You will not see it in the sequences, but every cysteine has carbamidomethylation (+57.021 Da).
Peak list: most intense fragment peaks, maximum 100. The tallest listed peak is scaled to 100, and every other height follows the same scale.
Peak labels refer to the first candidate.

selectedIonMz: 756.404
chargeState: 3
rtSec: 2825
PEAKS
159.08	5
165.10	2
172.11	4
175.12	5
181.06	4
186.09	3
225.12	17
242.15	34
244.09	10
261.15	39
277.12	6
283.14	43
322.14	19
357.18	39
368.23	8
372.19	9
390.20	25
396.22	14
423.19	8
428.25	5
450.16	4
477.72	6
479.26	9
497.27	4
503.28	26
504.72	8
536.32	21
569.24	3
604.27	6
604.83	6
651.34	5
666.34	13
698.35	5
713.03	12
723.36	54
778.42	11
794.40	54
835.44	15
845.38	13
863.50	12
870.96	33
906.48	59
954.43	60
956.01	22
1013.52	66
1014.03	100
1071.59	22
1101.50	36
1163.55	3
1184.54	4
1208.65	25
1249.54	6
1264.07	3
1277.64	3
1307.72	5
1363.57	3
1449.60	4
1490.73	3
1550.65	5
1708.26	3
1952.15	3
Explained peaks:
- y1 +R, 175.12
- y4 +YVV, 536.32
- y5 +D, 651.34
- y7 +LV, 863.50
- y9 +HA, 1071.59
- y10 +H, 1208.65
- y10++, 604.83
- y11 +V, 1307.72
- y13++ +TF, 778.42
- y14++ +N, 835.44
- y15++ +A, 870.96
- y16++ +A, 906.48
- y17++ +V, 956.01
- y18++ +D, 1013.52
- b2 +LQ, 242.15
- b3 +D, 357.18
- b2-NH3, 225.12
- y18++ M+1, 1014.03
Top hit: LQDVAANTFVHHALVDYVVR
Estimated probability: 99%
Formula: C103H159N29O29; Share of listed intensity explained: 47%; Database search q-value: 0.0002; Precursor neutral mass: 2266.190 Da
Probable co-eluting peptide: SAYPGQITSNM(+15.99)FCAGYLEGGK/3 at m/z 756.34, with b2 159.08, y3 261.15, b3 322.14, y4 390.20, y5 503.28, b6 604.27, y6 666.34, y7 723.36, y8 794.40, y9 954.43, y10 1101.50, y13 1449.60, y14 1550.65

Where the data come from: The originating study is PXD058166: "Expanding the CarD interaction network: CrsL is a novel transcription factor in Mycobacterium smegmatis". Origin (species): Mycolicibacterium smegmatis. Sample conditions: material: cells; genotype: CarD-FLAG; treatment: anhydrotetracycline induction; dose: 1 ng/mL anhydrotetracycline; time: stationary phase (24 h); medium: Middlebrook 7H9 with 0.2% glycerol and 0.05% Tween 80; extract: anti-FLAG immunoprecipitation eluate. Cleavage enzyme: trypsin. MS/MS on Orbitrap Fusion Lumos, fragmentation by HCD.